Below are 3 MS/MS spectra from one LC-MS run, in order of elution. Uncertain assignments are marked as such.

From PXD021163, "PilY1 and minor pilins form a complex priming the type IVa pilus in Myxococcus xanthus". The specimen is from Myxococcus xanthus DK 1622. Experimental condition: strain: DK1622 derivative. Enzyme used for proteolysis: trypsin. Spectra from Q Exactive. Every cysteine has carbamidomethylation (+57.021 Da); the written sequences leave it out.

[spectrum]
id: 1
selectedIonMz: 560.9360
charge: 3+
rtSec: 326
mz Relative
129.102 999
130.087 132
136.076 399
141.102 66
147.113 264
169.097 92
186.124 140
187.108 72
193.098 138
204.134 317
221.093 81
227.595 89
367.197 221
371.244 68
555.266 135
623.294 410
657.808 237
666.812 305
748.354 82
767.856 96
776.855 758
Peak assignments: 129.102 = y1-H2O, 130.087 = y1-NH3, 136.076 = imm(Y), 147.113 = y1, 555.266 = b9 2+, 767.856 = b12 2+
First choice: NLREAFAFCDFYK (prob. 40%); or QRDAVYAEWEQASK (prob. 20%); or anything else (prob. 40%)
The evidence is split between these peptides.

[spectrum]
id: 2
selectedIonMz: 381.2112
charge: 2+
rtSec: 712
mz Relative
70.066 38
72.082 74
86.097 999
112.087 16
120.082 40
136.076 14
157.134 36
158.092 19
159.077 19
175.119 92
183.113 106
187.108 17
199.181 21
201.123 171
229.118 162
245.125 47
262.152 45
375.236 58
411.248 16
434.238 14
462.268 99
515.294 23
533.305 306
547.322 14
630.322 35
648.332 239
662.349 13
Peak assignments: 72.082 = imm(V), 86.097 = imm(L/I), 112.087 = imm(R-NH3), 158.092 = y1-NH3, 159.077 = int GT, 175.119 = y1, 201.123 = a2, 229.118 = b2, 245.125 = y2-NH3, 262.152 = y2, 375.236 = y3, 515.294 = y5-H2O, 533.305 = y5, 662.349 = y6
First choice: VEGTLSR (prob. 80%); or anything else (prob. 20%)

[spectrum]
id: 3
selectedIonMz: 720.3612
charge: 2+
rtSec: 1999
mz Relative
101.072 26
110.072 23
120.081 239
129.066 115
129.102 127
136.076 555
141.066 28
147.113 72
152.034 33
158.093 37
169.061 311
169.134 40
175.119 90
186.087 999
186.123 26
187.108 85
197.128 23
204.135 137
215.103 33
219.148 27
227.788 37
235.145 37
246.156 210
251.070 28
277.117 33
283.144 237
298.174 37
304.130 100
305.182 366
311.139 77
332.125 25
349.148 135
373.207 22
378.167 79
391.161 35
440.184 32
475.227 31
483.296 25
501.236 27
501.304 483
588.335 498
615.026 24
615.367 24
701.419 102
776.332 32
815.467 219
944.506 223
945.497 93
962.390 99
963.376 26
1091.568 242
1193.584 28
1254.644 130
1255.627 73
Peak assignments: 101.072 = imm(Q), 120.081 = imm(F), 129.102 = y1-H2O, 136.076 = imm(Y), 147.113 = y1, 158.093 = a2, 169.061 = b2-NH3, 169.134 = int PV-CO, 186.087 = b2, 186.123 = y2-H2O, 187.108 = y2-NH3, 197.128 = int PV, 204.135 = y2, 277.117 = int FE, 283.144 = int YF-CO, 298.174 = int ISP, 305.182 = y3, 311.139 = int YF, 332.125 = b3-NH3, 349.148 = b3, 391.161 = int FEN, 440.184 = int YFE, 483.296 = y5-H2O, 501.304 = y5, 588.335 = y6, 701.419 = y7, 815.467 = y8, 944.506 = y9, 1091.568 = y10, 1254.644 = y11
First choice: GQYFENISPVTGK (prob. 90%)